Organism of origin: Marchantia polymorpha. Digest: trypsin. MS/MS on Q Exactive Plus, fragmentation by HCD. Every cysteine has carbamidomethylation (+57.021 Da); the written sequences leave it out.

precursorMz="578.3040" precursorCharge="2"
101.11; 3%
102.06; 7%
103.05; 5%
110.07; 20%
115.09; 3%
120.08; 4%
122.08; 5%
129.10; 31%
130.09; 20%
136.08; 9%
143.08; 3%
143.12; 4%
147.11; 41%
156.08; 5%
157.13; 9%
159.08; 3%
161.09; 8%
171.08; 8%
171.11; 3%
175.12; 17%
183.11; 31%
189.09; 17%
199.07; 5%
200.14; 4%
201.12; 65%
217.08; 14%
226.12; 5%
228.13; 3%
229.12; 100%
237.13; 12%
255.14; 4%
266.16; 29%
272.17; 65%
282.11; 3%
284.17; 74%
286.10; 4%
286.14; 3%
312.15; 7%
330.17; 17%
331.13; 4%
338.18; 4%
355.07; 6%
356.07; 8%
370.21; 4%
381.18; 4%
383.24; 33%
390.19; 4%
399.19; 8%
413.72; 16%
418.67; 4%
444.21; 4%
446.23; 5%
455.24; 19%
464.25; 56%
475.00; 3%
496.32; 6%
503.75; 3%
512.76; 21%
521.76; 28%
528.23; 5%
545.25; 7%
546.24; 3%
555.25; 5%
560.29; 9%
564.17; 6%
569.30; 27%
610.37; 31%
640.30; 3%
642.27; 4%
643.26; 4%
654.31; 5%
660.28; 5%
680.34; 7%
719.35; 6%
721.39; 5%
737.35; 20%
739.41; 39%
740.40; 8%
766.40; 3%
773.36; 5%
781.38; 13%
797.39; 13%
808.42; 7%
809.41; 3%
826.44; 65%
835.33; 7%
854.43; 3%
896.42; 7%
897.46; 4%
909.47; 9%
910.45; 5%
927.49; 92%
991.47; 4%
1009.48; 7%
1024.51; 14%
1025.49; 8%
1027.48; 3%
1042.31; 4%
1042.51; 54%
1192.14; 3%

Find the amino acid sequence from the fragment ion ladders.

Precursor (2+) at m/z 578.3040: neutral mass 1154.593 Da.

From a start of water plus a proton (19.018), the y ions read from the C-terminal end:
y1 147.11: +128.09 = K
y2 284.17: +137.06 = H
y3 383.24: +99.07 = V
y4 496.32: +113.08 = L/I
y5 610.37: +114.05 = N
y6 739.41: +129.04 = E
y7 826.44: +87.03 = S
y8 927.49: +101.05 = T
y9 1042.51: +115.02 = D
Spacing between the final y ion and MH+: 113.09 = L/I

Starting from a proton (1.007), the b series reads from the N-terminus:
b2 229.12: +228.11 = a gap that could be D + L/I, or E + V, or M + P
b3 330.17: +101.05 = T
b5 546.24: +216.07 = a gap that could be D + T, or E + S
b6 660.28: +114.04 = N
b7 773.36: +113.08 = L/I
b9 1009.48: +236.12 = a gap that could be H + V
From the end of the b ladder to the whole peptide (MH+, less water): 128.11 = K

Spectrum assigned to LDTSENIVHK (calc. 1154.593 Da). Telling L from I takes more than these masses.

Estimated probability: 99%
Identified fragments: {"Imm-K": 101.11, "Imm-E": 102.06, "Imm-H": 110.07, "y1-H2O": 129.10, "y1-NH3": 130.09, "y1": 147.11, "int. TS-CO": 161.09, "int. TS-H2O": 171.08, "int. TS": 189.09, "int. DT-H2O": 199.07, "int. NI-CO": 200.14, "a2": 201.12, "int. DT": 217.08, "int. NI": 228.13, "b2": 229.12, "int. VH": 237.13, "y2-H2O": 266.16, "y2": 284.17, "b3-H2O": 312.15, "b3": 330.17, "int. SEN": 331.13, "y6²⁺": 370.21, "y3": 383.24, "b4-H2O": 399.19, "y7²⁺": 413.72, "int. SENI": 444.21, "y8-H2O²⁺": 455.24, "y8²⁺": 464.25, "y4": 496.32, "y9-H2O²⁺": 512.76, "y9²⁺": 521.76, "b5-H2O": 528.23, "b5": 546.24, "prec-H2O²⁺": 569.30, "y5": 610.37, "b6-H2O": 642.27, "b6-NH3": 643.26, "b6": 660.28, "y6-H2O": 721.39, "y6": 739.41, "b7": 773.36, "y7": 826.44, "b8-H2O": 854.43, "y8-H2O": 909.47, "y8": 927.49, "b9": 1009.48, "y9-H2O": 1024.51, "y9-NH3": 1025.49, "y9": 1042.51}